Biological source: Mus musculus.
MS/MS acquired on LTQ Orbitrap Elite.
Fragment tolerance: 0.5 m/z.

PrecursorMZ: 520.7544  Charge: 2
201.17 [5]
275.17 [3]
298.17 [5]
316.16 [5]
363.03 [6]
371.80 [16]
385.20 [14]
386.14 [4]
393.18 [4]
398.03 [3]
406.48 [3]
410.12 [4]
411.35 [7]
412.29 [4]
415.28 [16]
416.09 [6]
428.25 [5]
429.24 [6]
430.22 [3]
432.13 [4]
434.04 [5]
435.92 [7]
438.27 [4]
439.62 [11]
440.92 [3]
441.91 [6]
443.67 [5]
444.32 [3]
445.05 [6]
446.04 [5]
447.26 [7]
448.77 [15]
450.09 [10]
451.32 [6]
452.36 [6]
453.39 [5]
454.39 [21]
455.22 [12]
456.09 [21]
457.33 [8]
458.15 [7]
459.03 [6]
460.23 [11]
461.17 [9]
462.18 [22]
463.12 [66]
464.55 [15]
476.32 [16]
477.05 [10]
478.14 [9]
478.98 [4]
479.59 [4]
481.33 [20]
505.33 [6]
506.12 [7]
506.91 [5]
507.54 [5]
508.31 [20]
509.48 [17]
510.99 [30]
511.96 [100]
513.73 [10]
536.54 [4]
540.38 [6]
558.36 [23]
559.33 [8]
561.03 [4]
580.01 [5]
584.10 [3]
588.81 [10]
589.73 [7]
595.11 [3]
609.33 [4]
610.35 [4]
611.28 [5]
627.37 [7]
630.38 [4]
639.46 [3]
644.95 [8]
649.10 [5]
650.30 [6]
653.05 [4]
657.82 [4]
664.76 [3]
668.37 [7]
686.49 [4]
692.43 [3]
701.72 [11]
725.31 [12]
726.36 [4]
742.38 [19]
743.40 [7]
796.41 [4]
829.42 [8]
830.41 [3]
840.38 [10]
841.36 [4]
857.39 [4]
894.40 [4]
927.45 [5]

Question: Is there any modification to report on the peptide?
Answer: Yes, it is modified: phosphorylation on S4.

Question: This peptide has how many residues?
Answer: 9 residues.

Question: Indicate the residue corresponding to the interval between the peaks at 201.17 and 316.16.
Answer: Spacing 114.99 -> aspartate (D), residue mass 115.03.

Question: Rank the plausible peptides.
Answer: LSDS(ph)PSVKK
Reliability: very strong

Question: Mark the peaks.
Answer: prec-H2O^2 (511.96), y5 (558.36), y7-H3PO4 (742.38), y7-H3PO4^2 (371.80), y8-H3PO4^2 (415.28), y8^2 (464.55), b4-H3PO4 (385.20), y6 (725.31), y7 (840.38), y8-H3PO4 (829.42), y5 M+1 (559.33), y7-H3PO4 M+1 (743.40), y6-H3PO4 (627.37), b7-H3PO4 (668.37), y5-H2O (540.38), b3 (316.16), y8 (927.45), b3-H2O (298.17), b2 (201.17), b8-H3PO4 (796.41), b4-H3PO4 M+1 (386.14), y6 M+1 (726.36), y7 M+1 (841.36), b8 (894.40), y8-H3PO4 M+1 (830.41), y2 (275.17)